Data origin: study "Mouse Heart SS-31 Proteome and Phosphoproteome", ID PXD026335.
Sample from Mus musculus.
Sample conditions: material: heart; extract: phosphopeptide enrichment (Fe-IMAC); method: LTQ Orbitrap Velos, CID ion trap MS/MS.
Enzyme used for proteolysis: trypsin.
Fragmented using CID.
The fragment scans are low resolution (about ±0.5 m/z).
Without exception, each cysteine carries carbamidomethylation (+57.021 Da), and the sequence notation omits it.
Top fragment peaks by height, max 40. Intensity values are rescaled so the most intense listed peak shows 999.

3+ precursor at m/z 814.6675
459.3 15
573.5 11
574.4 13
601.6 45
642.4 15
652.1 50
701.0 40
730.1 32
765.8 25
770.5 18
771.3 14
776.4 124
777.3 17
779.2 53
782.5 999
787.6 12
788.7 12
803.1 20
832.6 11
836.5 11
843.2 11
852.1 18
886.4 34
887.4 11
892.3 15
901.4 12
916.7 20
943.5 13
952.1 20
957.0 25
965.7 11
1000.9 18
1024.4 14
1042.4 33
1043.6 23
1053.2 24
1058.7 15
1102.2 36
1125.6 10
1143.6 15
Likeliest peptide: (-17.03)-QKSDAEEDGVTGS(+79.97)QDEEDSKPK
Confidence: 0.75
Alternative assignments: (-17.03)-QKSDAEEDGVT(+79.97)GSQDEEDSKPK - 0.20
From protein: Calnexin (Canx, P35564) | Protein's organism: Mus musculus | Measured neutral mass: 2440.981 Da
Peak identities under the best match:
459.3 15 none
573.5 11 none
574.4 13 none
601.6 45 none
642.4 15 none
652.1 50 none
701.0 40 none
730.1 32 y14-H3PO4 2+
765.8 25 none
770.5 18 none
771.3 14 none
776.4 124 none
777.3 17 none
779.2 53 y14 2+
782.5 999 prec-H3PO4 3+
787.6 12 none
788.7 12 none
803.1 20 none
832.6 11 none
836.5 11 none
843.2 11 none
852.1 18 none
886.4 34 b8
887.4 11 b8 iso1
892.3 15 none
901.4 12 none
916.7 20 y17-H3PO4 2+
943.5 13 none
952.1 20 none
957.0 25 none
965.7 11 none
1000.9 18 none
1024.4 14 none
1042.4 33 b10
1043.6 23 b10 iso1
1053.2 24 y20-H3PO4 2+
1058.7 15 none
1102.2 36 y20 2+
1125.6 10 none
1143.6 15 none